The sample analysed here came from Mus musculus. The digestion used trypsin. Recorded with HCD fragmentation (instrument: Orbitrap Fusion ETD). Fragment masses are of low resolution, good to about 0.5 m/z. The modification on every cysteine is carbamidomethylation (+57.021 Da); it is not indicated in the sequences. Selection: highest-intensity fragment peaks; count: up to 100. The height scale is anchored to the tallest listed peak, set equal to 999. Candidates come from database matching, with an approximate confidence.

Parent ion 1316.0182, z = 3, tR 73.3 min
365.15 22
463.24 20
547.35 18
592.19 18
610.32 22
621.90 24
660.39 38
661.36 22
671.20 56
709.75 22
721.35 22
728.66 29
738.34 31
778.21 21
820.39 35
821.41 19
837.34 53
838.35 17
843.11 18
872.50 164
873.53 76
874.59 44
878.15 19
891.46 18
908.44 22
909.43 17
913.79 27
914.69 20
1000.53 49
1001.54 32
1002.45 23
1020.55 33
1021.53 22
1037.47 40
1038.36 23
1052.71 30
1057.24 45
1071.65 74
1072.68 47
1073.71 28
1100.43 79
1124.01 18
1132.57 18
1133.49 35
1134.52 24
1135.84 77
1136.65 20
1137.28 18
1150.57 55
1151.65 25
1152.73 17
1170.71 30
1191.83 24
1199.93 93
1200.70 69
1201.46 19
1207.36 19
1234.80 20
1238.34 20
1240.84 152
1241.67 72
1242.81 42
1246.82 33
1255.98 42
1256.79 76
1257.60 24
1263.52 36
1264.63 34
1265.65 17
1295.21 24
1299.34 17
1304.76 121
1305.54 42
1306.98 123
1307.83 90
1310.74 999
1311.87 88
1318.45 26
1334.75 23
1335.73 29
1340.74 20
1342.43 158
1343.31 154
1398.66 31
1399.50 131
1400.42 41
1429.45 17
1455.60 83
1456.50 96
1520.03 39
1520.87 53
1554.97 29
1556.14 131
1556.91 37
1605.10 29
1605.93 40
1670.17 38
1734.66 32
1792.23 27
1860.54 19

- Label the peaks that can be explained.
  365.15: b3+, 547.35: y5+, 660.39: y6+, 721.35: b6-NH3+, 738.34: b6+, 820.39: b7-NH3+, 821.41: b7-NH3+ iso1, 837.34: b7+, 838.35: b7+ iso1, 872.50: y8+, 873.53: y8+ iso1, 908.44: b8+, 1000.53: y9+, 1001.54: y9+ iso1, 1037.47: b9+, 1038.36: b9+ iso1, 1071.65: y10+, 1072.68: y10+ iso1, 1133.49: b10-NH3+, 1134.52: b10-NH3+ iso1, 1135.84: y23++, 1150.57: b10+, 1151.65: b10+ iso1, 1170.71: y11+, 1199.93: y24++, 1263.52: b11+, 1264.63: b11+ iso1, 1306.98: y26++, 1334.75: b12+, 1340.74: y13+, 1342.43: y27++, 1398.66: y28++, 1455.60: y29++, 1520.03: y30++, 1554.97: y15+, 1605.10: y32++

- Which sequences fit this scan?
  QVHDEEVAELLATLQASSQAAAEVDVAVAKPDLTSALR
Chance of being right: 0.99
Alternatives: none

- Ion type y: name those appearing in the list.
  y5, y6, y8, y9, y10, y11, y13, y15, y23, y24, y26, y27, y28, y29, y30 and y32.

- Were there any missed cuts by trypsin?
  No site was missed.